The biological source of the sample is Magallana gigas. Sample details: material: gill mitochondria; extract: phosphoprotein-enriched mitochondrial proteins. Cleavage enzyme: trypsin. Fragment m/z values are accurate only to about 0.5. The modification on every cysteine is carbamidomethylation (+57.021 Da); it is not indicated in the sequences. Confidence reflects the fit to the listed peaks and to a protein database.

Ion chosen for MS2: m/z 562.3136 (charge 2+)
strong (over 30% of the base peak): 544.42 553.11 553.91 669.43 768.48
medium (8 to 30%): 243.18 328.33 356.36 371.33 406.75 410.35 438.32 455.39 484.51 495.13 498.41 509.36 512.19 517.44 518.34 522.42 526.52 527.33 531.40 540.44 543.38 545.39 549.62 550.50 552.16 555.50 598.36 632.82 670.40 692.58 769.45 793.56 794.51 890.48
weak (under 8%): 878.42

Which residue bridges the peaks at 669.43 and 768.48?
Here the gap is 99.05, a match for valine (V) with its residue mass of 99.07.

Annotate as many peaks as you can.
y3 +HSK 371.33, y4 +I 484.51, y5 +N 598.36, y6 +A 669.43, y7 +V 768.48, b3 +AGN 243.18, b4 +L 356.36, b5 +V 455.39, b6 +A 526.52, b9 +NIH 890.48, b5-NH3 438.32, b6-NH3 509.36, a4 328.33, y9 2+ or a6 498.41, parent-H2O 2+ 553.11, y6 iso1 670.40, y7 iso1 769.45

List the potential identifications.
1. AGNLVANIHSK | very high, 99%

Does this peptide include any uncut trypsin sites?
None.